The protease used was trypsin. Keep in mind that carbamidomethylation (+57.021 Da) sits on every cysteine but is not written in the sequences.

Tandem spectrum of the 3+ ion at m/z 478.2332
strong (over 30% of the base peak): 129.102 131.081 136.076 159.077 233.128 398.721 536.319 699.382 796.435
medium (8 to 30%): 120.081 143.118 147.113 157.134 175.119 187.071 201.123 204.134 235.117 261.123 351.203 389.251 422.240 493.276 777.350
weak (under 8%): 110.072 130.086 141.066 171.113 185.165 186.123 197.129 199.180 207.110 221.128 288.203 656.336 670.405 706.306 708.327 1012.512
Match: DAPHLDGAYAAFGK [0.99]
PTMs: none | Elemental formula: C65H93N17O20 | Theoretical neutral mass: 1431.6783 Da | Precursor mass error: -0.4 ppm | Observed mass: 1431.678 Da | Stretches of unproven order: D1-A2, P3-H4, L5-G7
Peak assignments: y1 (147.113); y2 (204.134); y3 (351.203); y4 (422.240); y5 (493.276); y6 (656.336); y10 (1012.512); b2 (187.071); b7 (706.306); b8 (777.350); y1-H2O (129.102); y1-NH3 (130.086); y2-H2O (186.123); a2 (159.077); imm. H (110.072); imm. F (120.081); imm. Y (136.076)